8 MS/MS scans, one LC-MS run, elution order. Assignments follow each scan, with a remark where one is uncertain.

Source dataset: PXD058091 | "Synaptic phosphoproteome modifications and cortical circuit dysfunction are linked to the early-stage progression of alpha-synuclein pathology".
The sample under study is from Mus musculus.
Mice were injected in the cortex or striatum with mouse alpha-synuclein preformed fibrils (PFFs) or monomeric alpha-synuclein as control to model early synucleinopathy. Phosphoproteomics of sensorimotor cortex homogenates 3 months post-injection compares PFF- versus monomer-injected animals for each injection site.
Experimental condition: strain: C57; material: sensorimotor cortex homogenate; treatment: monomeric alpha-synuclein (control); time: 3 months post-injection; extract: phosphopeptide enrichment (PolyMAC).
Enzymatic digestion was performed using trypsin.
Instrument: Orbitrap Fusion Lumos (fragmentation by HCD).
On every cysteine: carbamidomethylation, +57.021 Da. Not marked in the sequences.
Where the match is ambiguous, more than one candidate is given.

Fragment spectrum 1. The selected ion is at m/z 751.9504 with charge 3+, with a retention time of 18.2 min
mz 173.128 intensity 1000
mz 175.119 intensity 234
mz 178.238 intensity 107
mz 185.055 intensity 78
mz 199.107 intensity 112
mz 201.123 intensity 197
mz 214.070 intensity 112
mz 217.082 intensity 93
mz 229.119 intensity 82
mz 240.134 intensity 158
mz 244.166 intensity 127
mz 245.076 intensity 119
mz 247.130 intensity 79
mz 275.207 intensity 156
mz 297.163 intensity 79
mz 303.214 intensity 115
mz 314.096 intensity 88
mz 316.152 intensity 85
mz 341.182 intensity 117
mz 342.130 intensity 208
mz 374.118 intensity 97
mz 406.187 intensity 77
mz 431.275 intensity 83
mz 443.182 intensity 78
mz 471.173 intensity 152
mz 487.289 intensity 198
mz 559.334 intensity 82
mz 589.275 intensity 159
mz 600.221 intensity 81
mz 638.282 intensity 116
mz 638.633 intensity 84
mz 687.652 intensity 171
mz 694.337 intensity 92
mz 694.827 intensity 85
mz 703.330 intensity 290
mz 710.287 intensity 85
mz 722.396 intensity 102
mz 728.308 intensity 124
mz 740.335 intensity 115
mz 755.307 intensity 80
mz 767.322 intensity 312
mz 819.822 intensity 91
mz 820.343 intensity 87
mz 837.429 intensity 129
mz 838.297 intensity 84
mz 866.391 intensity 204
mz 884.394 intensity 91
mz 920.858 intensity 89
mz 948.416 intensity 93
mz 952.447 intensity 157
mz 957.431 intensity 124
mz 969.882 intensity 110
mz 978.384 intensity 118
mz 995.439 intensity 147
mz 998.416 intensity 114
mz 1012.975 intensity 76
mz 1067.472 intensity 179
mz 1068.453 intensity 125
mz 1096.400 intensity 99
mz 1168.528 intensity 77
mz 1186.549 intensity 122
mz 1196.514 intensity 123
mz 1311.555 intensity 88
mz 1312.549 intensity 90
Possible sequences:
#1 SLDSDES[Phospho]EDEDDDYQQKR (confidence 95%)
Error: +2.8 ppm
From protein: 28 kDa heat- and acid-stable phosphoprotein (Pdap1, Q3UHX2)
Marked peaks: y1 at 175.119, y2 at 303.214, y3 at 431.275, y4 at 559.334, y5 at 722.396, y6 at 837.429, y7 at 952.447, y8 at 1067.472, y9 at 1196.514, y10 at 1311.555, b2 at 201.123, b3 at 316.152, y12-H3PO4(2+) at 755.307, y13-H3PO4(2+) at 819.822, y15-H3PO4(2+) at 920.858, y16-H3PO4(2+) at 978.384, a2 at 173.128, EDE internal at 374.118, y10+i at 1312.549

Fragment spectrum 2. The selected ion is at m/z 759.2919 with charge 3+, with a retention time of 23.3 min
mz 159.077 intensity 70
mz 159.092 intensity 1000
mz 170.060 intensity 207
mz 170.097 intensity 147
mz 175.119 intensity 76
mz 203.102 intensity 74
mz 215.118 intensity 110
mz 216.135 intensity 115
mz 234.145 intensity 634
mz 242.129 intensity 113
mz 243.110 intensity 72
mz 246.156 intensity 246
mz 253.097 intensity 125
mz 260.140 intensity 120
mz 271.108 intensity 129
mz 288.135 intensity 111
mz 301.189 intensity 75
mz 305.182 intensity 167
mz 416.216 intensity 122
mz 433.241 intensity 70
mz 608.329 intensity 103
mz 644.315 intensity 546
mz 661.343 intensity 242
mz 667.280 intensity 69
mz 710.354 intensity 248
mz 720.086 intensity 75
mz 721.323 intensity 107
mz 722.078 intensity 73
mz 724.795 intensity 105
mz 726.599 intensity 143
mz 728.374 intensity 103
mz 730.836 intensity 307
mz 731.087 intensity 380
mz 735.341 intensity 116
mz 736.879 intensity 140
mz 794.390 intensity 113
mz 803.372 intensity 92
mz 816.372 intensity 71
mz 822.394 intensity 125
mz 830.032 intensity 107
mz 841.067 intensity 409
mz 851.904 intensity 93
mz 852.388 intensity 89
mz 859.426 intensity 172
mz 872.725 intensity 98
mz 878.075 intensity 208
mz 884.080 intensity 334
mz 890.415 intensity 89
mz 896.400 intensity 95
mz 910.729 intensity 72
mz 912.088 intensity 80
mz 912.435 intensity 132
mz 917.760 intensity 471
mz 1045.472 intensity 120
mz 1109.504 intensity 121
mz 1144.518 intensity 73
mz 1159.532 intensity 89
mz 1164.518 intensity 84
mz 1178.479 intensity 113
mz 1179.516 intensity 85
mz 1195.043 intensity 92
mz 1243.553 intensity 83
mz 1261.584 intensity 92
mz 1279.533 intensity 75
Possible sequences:
#1 KT[Phospho]S[Phospho]FDENDSEELEDKDSK (confidence 30%)
#2 KT[Phospho]SFDENDS[Phospho]EELEDKDSK (confidence 15%)
#3 KTS[Phospho]FDENDS[Phospho]EELEDKDSK (confidence 15%)
Same sequence; the site is what is uncertain.
Marked peaks (top candidate): y2 at 234.145, y6 at 721.323, y10 at 1179.516, y2-H2O at 216.135, y5-NH3(2+) at 288.135

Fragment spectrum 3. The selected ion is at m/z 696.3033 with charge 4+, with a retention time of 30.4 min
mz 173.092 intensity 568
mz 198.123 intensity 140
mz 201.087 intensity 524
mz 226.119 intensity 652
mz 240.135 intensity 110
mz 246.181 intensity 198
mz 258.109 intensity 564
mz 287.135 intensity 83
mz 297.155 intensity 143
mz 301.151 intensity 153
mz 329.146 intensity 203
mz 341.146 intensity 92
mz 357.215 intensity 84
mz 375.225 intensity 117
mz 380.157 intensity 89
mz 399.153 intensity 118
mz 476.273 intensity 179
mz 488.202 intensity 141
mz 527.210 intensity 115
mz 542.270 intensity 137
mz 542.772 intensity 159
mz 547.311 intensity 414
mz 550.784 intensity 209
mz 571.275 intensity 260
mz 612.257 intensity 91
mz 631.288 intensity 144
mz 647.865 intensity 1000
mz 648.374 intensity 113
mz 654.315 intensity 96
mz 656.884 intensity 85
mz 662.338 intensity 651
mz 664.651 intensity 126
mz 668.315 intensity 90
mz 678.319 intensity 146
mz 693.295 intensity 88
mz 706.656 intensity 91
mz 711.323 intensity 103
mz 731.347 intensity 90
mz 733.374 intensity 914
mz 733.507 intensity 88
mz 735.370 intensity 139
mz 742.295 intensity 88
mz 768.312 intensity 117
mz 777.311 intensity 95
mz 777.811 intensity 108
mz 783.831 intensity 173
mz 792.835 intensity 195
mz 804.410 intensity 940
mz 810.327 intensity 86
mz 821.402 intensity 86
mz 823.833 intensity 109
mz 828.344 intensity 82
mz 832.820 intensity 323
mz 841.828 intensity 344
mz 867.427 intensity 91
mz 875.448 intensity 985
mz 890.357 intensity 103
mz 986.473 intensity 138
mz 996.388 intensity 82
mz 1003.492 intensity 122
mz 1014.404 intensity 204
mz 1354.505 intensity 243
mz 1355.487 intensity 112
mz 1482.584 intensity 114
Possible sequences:
#1 AEGAGTEEEGT[Phospho]PKESEPQAAADATEVK (confidence 60%)
#2 AEGAGT[Phospho]EEEGTPKESEPQAAADATEVK (confidence 25%)
#3 AEGAGTEEEGTPKES[Phospho]EPQAAADATEVK (confidence 10%)
Same sequence; the site is what is uncertain.
From protein: Brain acid soluble protein 1 (Basp1, Q91XV3)
Marked peaks (top candidate): y2 at 246.181, y3 at 375.225, y4 at 476.273, y5 at 547.311, y6 at 662.338, y7 at 733.374, y8 at 804.410, y9 at 875.448, y11(2+) at 550.784, b2 at 201.087, b3 at 258.109, b4 at 329.146, b15(2+) at 777.311, b16(2+) at 841.828, b17(2+) at 890.357, y3-H2O at 357.215, y10-NH3 at 986.473, y11-NH3(2+) at 542.270, b11-H3PO4 at 1014.404, b16-H3PO4(2+) at 792.835, b16-H2O(2+) at 832.820, a2 at 173.092, a4 at 301.151, PQ-CO internal at 198.123, PQ internal at 226.119, GAGT internal at 287.135, PQA internal at 297.155, PKESE internal at 571.275, y11-NH3(2+)+i at 542.772, b15(2+)+i at 777.811

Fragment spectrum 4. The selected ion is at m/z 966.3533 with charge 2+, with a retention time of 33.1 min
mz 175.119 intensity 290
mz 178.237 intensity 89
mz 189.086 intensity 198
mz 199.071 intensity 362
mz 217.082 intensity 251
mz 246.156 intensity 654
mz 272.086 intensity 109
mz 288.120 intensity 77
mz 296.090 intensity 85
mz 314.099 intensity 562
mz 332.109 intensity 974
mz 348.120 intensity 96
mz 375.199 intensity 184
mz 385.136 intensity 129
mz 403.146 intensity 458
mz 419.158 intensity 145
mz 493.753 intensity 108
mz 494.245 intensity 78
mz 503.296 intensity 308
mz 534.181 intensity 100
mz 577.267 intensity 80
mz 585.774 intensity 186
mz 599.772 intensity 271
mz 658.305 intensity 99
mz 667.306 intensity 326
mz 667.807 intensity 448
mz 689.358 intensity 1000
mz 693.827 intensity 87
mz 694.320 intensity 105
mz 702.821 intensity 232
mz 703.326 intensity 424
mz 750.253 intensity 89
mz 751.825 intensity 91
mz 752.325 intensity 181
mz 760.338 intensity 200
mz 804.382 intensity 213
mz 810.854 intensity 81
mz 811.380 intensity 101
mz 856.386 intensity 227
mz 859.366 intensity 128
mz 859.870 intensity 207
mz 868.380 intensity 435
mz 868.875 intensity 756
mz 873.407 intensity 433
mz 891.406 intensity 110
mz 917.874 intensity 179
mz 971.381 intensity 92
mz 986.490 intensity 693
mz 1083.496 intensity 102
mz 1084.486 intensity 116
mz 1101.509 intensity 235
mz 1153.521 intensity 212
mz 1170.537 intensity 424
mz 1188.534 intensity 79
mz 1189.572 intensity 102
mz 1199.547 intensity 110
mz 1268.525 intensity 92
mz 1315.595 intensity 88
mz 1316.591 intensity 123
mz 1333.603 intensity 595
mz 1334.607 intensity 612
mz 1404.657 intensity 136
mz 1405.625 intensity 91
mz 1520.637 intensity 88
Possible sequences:
#1 DTDAYS[Phospho]DLS[Phospho]DGEKEAR (confidence 98%)
Error: +2.6 ppm
From protein: Protein FAM131B (Fam131b, Q3TY60)
Marked peaks: y1 at 175.119, y2 at 246.156, y3 at 375.199, y4 at 503.296, y6 at 689.358, y7 at 804.382, y8 at 971.381, b2 at 217.082, b3 at 332.109, b4 at 403.146, y8-H3PO4 at 873.407, y9-H3PO4 at 986.490, y9-H3PO4(2+) at 493.753, y10-H3PO4 at 1101.509, y11-H3PO4 at 1268.525, b2-H2O at 199.071, b3-H2O at 314.099, b4-H2O at 385.136, b7-H3PO4 at 750.253, a2 at 189.086, TDA internal at 288.120

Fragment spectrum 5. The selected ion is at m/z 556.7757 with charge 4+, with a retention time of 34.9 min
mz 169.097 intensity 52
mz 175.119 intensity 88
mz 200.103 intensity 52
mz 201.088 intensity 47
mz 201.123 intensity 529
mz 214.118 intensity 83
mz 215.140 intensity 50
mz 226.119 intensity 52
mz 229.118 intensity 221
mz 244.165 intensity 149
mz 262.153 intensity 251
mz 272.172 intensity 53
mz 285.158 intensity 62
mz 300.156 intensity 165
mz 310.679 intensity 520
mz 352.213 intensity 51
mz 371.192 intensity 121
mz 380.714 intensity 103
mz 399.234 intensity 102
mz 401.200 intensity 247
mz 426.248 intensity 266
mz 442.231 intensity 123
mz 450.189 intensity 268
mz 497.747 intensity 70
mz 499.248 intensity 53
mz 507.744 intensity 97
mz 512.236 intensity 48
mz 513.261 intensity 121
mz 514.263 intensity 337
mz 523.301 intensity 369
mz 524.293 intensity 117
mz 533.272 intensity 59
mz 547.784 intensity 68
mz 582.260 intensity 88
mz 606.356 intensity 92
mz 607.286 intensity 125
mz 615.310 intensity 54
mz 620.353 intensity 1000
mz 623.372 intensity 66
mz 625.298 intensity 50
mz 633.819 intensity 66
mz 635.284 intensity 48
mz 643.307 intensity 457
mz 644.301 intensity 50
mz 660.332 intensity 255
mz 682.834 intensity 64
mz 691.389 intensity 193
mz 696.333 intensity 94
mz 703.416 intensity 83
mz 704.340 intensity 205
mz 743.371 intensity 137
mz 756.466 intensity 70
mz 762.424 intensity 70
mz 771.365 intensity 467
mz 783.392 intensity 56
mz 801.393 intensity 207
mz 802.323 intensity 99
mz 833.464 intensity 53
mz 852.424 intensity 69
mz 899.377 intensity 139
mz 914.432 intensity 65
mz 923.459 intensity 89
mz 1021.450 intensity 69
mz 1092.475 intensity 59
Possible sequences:
#1 DLAAAAAQKS[Phospho]PSAEAAAPPPGPR (confidence 85%)
#2 DLAAAAAQKSPS[Phospho]AEAAAPPPGPR (confidence 15%)
Same sequence; the site is what is uncertain.
Error: +2.3 ppm
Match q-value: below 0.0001
From protein: G protein-regulated inducer of neurite outgrowth 1 (Gprin1, Q3UNH4)
Marked peaks (top candidate): y1 at 175.119, y2 at 272.172, y4 at 426.248, y5 at 523.301, y5(2+) at 262.153, y6 at 620.353, y6(2+) at 310.679, y7 at 691.389, y8 at 762.424, y9 at 833.464, b2 at 229.118, b3 at 300.156, b4 at 371.192, b5 at 442.231, b6 at 513.261, a2 at 201.123, AP internal at 169.097, AQ internal at 200.103, AE internal at 201.088, AAA internal at 214.118, AAAA internal at 285.158, AAQK internal at 399.234

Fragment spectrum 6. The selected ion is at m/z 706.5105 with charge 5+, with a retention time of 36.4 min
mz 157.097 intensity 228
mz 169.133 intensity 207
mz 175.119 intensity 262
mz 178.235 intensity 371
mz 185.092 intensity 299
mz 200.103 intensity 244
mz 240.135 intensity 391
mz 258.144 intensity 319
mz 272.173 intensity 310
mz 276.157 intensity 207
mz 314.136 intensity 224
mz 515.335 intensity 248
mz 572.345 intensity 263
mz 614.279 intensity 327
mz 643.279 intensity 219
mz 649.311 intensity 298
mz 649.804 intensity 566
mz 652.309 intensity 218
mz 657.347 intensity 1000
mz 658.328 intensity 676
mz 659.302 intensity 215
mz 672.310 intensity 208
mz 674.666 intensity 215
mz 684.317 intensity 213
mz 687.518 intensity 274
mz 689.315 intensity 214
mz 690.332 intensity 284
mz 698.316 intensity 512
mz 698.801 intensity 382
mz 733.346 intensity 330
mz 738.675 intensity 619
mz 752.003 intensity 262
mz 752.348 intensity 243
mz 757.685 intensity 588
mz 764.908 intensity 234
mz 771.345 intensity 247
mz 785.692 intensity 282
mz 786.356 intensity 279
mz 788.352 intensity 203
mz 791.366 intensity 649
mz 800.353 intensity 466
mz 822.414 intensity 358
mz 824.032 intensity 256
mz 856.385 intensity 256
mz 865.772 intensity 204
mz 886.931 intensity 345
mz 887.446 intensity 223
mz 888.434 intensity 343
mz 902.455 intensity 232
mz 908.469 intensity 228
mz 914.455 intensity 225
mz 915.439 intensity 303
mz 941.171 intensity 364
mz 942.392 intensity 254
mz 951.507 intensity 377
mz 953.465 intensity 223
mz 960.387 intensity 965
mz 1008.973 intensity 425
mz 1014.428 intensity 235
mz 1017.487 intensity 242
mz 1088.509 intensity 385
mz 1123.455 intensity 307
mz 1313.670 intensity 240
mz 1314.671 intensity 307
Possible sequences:
#1 QKSDAEEDGVT[Phospho]GSQDEEDSKPKAEEDEILNR (confidence 50%)
#2 QKSDAEEDGVTGS[Phospho]QDEEDSKPKAEEDEILNR (confidence 40%)
Same sequence; the site is what is uncertain.
From protein: Calnexin (Canx, P35564)
Marked peaks (top candidate): y1 at 175.119, y4 at 515.335, y7 at 888.434, y8 at 1017.487, y9 at 1088.509, y11 at 1313.670, y11(2+) at 657.347, y13(2+) at 764.908, y14(2+) at 822.414, y15(2+) at 886.931, y17(2+) at 1008.973, y21(3+) at 824.032, b6 at 659.302, b7 at 788.352, b9 at 960.387, b2-NH3 at 240.135, b9-H2O at 942.392, y11+i at 1314.671

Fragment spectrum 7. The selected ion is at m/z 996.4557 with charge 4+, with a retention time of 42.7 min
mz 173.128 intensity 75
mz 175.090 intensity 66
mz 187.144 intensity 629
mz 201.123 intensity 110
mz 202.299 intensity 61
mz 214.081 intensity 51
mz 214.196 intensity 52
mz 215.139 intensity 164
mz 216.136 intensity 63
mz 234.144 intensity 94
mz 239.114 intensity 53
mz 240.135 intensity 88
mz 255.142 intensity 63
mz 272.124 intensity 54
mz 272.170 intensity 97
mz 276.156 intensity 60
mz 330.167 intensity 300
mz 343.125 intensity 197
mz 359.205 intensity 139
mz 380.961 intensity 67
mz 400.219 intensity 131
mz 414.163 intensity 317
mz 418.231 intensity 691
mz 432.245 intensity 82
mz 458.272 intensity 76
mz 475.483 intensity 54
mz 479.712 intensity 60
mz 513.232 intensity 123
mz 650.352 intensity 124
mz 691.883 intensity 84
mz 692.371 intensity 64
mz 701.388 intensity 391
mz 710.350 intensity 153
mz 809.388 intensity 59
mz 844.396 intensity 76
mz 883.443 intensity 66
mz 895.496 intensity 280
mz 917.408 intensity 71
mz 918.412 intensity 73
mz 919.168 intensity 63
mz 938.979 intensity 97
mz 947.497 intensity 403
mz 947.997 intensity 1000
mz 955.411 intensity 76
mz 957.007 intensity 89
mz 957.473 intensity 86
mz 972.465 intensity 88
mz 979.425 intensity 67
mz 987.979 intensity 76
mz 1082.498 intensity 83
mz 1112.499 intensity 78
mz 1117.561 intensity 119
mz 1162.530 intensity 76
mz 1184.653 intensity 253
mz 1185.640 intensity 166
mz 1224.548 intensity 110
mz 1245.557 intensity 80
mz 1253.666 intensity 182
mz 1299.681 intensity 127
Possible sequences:
#1 TIDLGAAAHYTGDKAS[Phospho]PDQNASTHT[Phospho]PQSSAKPSVPSSK (confidence 25%)
#2 TIDLGAAAHYTGDKAS[Phospho]PDQNAS[Phospho]THTPQSSAKPSVPSSK (confidence 5%)
#3 TIDLGAAAHYT[Phospho]GDKAS[Phospho]PDQNASTHTPQSSAKPSVPSSK (confidence 5%)
Same sequence; the site is what is uncertain.
Marked peaks (top candidate): y2 at 234.144, y4 at 418.231, y7 at 701.388, y13 at 1299.681, y13(2+) at 650.352, y15(2+) at 809.388, b2 at 215.139, b3 at 330.167, y2-H2O at 216.136, y4-H2O at 400.219, a2 at 187.144, PSS internal at 272.124

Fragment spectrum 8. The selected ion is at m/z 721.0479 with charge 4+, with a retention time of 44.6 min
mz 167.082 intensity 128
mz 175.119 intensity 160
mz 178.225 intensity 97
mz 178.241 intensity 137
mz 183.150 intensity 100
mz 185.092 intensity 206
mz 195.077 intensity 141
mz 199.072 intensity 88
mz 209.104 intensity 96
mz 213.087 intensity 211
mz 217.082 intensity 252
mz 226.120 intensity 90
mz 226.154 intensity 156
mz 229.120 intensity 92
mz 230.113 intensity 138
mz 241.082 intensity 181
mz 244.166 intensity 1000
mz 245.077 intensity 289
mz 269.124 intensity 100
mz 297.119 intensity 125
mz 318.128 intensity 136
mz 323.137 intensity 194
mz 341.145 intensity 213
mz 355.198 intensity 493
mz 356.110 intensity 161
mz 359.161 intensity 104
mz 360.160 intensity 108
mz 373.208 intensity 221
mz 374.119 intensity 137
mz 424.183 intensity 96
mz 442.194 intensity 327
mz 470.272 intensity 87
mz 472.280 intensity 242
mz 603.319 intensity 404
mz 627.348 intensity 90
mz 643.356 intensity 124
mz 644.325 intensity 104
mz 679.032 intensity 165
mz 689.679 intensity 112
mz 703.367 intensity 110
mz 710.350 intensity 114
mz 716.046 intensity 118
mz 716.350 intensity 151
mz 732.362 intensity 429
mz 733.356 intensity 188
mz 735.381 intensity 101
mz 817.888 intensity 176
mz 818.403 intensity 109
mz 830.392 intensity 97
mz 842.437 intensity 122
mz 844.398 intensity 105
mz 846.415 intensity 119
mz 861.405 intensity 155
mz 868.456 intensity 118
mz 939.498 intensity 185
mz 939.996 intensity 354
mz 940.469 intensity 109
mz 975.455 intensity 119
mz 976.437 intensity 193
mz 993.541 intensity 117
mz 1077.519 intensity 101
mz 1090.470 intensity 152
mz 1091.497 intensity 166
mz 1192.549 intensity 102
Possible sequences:
#1 ETQT[Phospho]PLATHQSEEDEEDEEMVEPK (confidence 40%)
#2 ETQTPLATHQS[Phospho]EEDEEDEEMVEPK (confidence 25%)
#3 ETQTPLAT[Phospho]HQSEEDEEDEEMVEPK (confidence 15%)
#4 ET[Phospho]QTPLATHQSEEDEEDEEMVEPK (confidence 10%)
Same sequence; the site is what is uncertain.
From protein: Cytoplasmic dynein 1 intermediate chain 1 (Dync1i1, O88485)
Marked peaks (top candidate): y2 at 244.166, y3 at 373.208, y4 at 472.280, y5 at 603.319, y6 at 732.362, y7 at 861.405, y8 at 976.437, b3 at 359.161, y2-H2O at 226.154, y3-H2O at 355.198, b2-H2O at 213.087, b3-H2O at 341.145, b4-H3PO4 at 442.194, EED-H2O internal at 356.110, EMV internal at 360.160, EED internal at 374.119